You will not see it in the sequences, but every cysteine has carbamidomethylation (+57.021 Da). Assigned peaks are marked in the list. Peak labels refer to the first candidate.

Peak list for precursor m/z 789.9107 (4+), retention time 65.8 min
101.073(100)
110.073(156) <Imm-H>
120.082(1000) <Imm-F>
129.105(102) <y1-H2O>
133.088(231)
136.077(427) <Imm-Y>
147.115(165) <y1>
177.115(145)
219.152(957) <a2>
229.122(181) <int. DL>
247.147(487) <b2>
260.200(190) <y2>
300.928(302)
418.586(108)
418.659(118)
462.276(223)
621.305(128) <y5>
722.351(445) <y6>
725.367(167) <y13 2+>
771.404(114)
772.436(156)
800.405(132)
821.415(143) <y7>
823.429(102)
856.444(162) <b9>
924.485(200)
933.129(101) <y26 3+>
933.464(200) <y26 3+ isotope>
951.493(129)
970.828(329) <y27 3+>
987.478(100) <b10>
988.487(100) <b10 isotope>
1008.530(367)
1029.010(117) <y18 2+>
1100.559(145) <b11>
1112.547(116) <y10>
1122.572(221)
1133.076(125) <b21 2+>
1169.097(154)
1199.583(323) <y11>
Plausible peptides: {"FVLSAGHGSMLLYSMLHLSGYAVTMDDLK": "90%"}
Chemical formula: C142H222N34O41S3; Theoretical neutral mass: 3155.5494 Da; Precursor error: +20.4 ppm; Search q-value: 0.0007; Protein: Transketolase (tkt, A0AAW9JZU0); Species: Carnobacterium maltaromaticum; Neutral mass: 3155.614 Da; Residues whose order the peaks leave open: F1-V2, S4-S9, L12-L16, H17-L18, G20-Y21, M25-D27

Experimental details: Sample conditions: material: bacterial cells; medium: meat simulation medium; time: exponential growth phase. Proteins were digested with trypsin. Instrument: Q Exactive HF-X (fragmentation by HCD).